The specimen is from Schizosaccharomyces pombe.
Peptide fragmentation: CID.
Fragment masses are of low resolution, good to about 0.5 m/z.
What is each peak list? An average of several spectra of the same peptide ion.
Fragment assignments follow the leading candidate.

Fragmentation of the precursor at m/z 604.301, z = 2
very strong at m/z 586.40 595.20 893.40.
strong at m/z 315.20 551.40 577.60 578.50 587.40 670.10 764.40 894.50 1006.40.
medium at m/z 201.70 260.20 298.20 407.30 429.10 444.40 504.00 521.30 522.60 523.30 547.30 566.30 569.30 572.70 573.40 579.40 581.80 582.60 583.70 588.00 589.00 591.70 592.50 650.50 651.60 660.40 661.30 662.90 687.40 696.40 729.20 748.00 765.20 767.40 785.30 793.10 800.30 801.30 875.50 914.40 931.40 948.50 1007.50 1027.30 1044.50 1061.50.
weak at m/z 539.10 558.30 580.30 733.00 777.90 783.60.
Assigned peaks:
- 260.20: y2
- 407.30: y3
- 521.30: y4
- 764.40: y6
- 893.40: y7
- 1006.40: y8
- 504.00: y8^2
- 547.30: y9^2
- 315.20: b3
- 558.30: b5
- 687.40: b6
- 801.30: b7
- 948.50: b8
- 1061.50: b9
- 875.50: y7-H2O
- 298.20: b3-NH3
- 931.40: b8-NH3
- 1044.50: b9-NH3
- 595.20: p-H2O^2
- 894.50: y7 isotope
- 1007.50: y8 isotope
Candidate: NSLENENFLK
Estimated probability: 99%
Modified residues: none | Matched intensity: 48% | Taxon: Schizosaccharomyces pombe | Stretches of unproven order: none